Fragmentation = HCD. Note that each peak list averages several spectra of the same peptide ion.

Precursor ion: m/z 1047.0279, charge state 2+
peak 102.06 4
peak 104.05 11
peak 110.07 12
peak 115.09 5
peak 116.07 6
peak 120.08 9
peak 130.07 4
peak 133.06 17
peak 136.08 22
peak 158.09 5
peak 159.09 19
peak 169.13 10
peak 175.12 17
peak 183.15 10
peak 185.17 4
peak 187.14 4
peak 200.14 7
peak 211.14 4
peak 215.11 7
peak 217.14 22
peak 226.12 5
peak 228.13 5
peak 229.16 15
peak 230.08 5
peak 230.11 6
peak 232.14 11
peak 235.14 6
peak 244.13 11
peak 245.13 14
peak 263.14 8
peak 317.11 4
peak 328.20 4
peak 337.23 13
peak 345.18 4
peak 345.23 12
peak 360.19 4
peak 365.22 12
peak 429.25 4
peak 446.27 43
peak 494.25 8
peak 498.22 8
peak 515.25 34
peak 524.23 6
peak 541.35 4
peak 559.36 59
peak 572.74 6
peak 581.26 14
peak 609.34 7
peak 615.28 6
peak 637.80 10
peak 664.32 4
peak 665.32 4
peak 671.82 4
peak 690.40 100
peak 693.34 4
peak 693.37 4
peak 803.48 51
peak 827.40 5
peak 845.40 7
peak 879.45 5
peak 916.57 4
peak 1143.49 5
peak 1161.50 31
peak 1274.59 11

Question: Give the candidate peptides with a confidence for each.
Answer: {"WGIHSTYSDNLLM(ox)LTLGR": "high"}

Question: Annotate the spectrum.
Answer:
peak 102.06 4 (unknown)
peak 104.05 11 (imm(M))
peak 110.07 12 (imm(H))
peak 115.09 5 (unknown)
peak 116.07 6 (unknown)
peak 120.08 9 (unknown)
peak 130.07 4 (unknown)
peak 133.06 17 (unknown)
peak 136.08 22 (imm(Y))
peak 158.09 5 (y1-NH3)
peak 159.09 19 (imm(W))
peak 169.13 10 (unknown)
peak 175.12 17 (y1)
peak 183.15 10 (unknown)
peak 185.17 4 (unknown)
peak 187.14 4 (unknown)
peak 200.14 7 (internal-NL-CO)
peak 211.14 4 (unknown)
peak 215.11 7 (y2-NH3)
peak 217.14 22 (unknown)
peak 226.12 5 (unknown)
peak 228.13 5 (internal-NL)
peak 229.16 15 (unknown)
peak 230.08 5 (internal-DN)
peak 230.11 6 (unknown)
peak 232.14 11 (y2)
peak 235.14 6 (unknown)
peak 244.13 11 (unknown)
peak 245.13 14 (unknown)
peak 263.14 8 (unknown)
peak 317.11 4 (internal-SDN)
peak 328.20 4 (y3-NH3)
peak 337.23 13 (unknown)
peak 345.18 4 (unknown)
peak 345.23 12 (y3)
peak 360.19 4 (unknown)
peak 365.22 12 (unknown)
peak 429.25 4 (y4-NH3)
peak 446.27 43 (y4)
peak 494.25 8 (b4)
peak 498.22 8 (unknown)
peak 515.25 34 (unknown)
peak 524.23 6 (b9 2+)
peak 541.35 4 (y5-H2O)
peak 559.36 59 (y5)
peak 572.74 6 (b10-NH3 2+)
peak 581.26 14 (b10 2+)
peak 609.34 7 (unknown)
peak 615.28 6 (unknown)
peak 637.80 10 (b11 2+)
peak 664.32 4 (b6-H2O)
peak 665.32 4 (unknown)
peak 671.82 4 (unknown)
peak 690.40 100 (unknown)
peak 693.34 4 (unknown)
peak 693.37 4 (unknown)
peak 803.48 51 (unknown)
peak 827.40 5 (unknown)
peak 845.40 7 (b7)
peak 879.45 5 (unknown)
peak 916.57 4 (unknown)
peak 1143.49 5 (b10-H2O)
peak 1161.50 31 (b10)
peak 1274.59 11 (b11)